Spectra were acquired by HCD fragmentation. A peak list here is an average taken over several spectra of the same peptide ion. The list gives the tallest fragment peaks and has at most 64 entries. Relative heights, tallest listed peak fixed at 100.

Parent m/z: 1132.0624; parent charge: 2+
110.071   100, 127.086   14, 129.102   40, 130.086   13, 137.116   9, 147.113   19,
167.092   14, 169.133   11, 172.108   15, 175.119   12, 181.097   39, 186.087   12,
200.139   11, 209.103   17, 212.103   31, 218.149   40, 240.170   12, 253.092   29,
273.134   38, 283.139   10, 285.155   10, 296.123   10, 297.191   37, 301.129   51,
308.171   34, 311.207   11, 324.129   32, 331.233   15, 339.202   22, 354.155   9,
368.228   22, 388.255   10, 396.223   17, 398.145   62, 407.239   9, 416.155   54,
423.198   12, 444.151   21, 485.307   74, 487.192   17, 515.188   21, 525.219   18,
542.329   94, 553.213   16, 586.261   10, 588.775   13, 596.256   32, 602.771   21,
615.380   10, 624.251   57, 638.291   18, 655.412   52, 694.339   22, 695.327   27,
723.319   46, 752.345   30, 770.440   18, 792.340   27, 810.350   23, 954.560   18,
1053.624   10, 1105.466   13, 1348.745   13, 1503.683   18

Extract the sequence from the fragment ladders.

In neutral form, the 2+ precursor at m/z 1132.0624 has a mass of 2262.110 Da.

Series: y; read from: C-terminus; start: water plus a proton (19.018):
y1 147.113: +128.095 = K
y2 218.149: +71.036 = A
y3 331.233: +113.084 = L/I
y4 388.255: +57.022 = G
y5 485.307: +97.052 = P
y6 542.329: +57.022 = G
y7 655.412: +113.083 = L/I
y8 770.440: +115.028 = D
y10 954.560: +184.120 = a gap that could be A + L/I
y11 1053.624: +99.064 = V
Remaining mass between the last y ion and MH+: 1209.49 = an unread stretch

b ladder, read from the N-terminal end, beginning with a proton (1.007):
b2 301.129: +300.122 = a gap that could be H + Y, or N + W
b3 416.155: +115.026 = D
b4 553.213: +137.058 = H
b5 624.251: +71.038 = A
b6 723.319: +99.068 = V
b7 810.350: +87.031 = S

Between the cleavages of b 810.350 and y 1053.624, by the precursor mass: 400.15 = an unread stretch

Together the steps give <300.122>DHAVS<400.15>V<184.120>DLGPGLAK, with each open stretch written as its mass. Any L could be I.

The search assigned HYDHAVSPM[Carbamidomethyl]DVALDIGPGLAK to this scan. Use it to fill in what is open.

- HY: calculated 300.122, observed 300.122
- PM[Carbamidomethyl]D: calculated 400.142, observed 400.15
- AL: calculated 184.121, observed 184.120
Calculated mass 2262.110 Da; observed 2262.110 Da.

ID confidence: probable
Assigned peaks:
| m/z | ion |
|---|---|
| 147.113 | y1 +K |
| 218.149 | y2 +A |
| 331.233 | y3 +L |
| 388.255 | y4 +G |
| 485.307 | y5 +P |
| 542.329 | y6 +G |
| 655.412 | y7 +I |
| 770.440 | y8 +D |
| 954.560 | y10 +AL |
| 1053.624 | y11 +V |
| 301.129 | b2 +HY |
| 416.155 | b3 +D |
| 553.213 | b4 +H |
| 624.251 | b5 +A |
| 723.319 | b6 +V |
| 810.350 | b7 +S |
| 129.102 | y1-H2O |
| 130.086 | y1-NH3 |
| 200.139 | y2-H2O |
| 398.145 | b3-H2O |
| 792.340 | b7-H2O |
| 273.134 | a2 |
| 525.219 | a4 |
| 596.256 | a5 |
| 695.327 | a6 |
| 209.103 | internal HA |
| 212.103 | internal GPG |
| 253.092 | internal DH |
| 308.171 | internal HAV |
| 324.129 | internal DHA |
| 339.202 | internal PGLA |
| 423.198 | internal DHAV |
| 487.192 | internal YDHA |
| 110.071 | imm. H |